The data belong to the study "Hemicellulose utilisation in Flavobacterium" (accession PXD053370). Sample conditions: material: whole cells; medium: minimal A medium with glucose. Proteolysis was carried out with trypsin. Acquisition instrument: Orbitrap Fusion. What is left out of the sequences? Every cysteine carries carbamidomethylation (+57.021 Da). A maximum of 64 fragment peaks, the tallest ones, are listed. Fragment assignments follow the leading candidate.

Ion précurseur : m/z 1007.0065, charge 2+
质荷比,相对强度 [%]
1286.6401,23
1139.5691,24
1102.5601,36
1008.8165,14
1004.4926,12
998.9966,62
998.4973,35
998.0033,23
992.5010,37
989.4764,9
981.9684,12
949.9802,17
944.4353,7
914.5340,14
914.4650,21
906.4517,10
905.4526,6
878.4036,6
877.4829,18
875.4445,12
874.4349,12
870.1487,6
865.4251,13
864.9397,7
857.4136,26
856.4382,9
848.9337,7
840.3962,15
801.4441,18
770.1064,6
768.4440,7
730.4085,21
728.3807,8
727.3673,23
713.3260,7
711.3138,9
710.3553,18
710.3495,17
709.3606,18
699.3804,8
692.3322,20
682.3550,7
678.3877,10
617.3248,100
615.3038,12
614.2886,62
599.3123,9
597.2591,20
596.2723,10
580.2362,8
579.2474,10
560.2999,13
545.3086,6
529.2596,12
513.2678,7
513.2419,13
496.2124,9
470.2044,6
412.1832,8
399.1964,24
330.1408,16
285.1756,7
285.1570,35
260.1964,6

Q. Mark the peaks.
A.
* 260.1964 = y_2
* 560.2999 = y_5
* 617.3248 = y_6
* 730.4085 = y_7
* 877.4829 = y_8
* 992.5010 = y_9
* 1139.5691 = y_10
* 1286.6401 = y_11
* 864.9397 = y_15²⁺
* 914.4650 = y_16²⁺
* 949.9802 = y_17²⁺
* 285.1570 = b_3
* 399.1964 = b_4
* 513.2419 = b_5
* 614.2886 = b_6
* 727.3673 = b_7
* 874.4349 = b_8
* 599.3123 = y_6-H2O
* 905.4526 = y_16-H2O²⁺
* 496.2124 = b_5-NH3
* 596.2723 = b_6-H2O
* 597.2591 = b_6-NH3
* 709.3606 = b_7-H2O
* 710.3495 = b_7-NH3
* 856.4382 = b_8-H2O
* 857.4136 = b_8-NH3
* 1004.4926 = b_9-NH3
* 699.3804 = a_7
* 998.0033 = prec-H2O²⁺
* 998.4973 = prec-NH3²⁺
* 330.1408 = NNT internal
* 875.4445 = b_8 isotope
* 998.9966 = prec-NH3²⁺ isotope

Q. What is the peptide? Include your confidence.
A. NAVNNTLFFDFLGNDALK
P(correct): 0.99

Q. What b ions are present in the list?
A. b3, b4, b5, b6, b7 and b8.

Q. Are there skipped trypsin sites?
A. None were missed.

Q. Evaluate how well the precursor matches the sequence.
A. The theoretical m/z is 1007.0074, which gives an error of -0.9 ppm.

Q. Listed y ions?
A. y2, y5, y6, y7, y8, y9, y10, y11, y15, y16 and y17.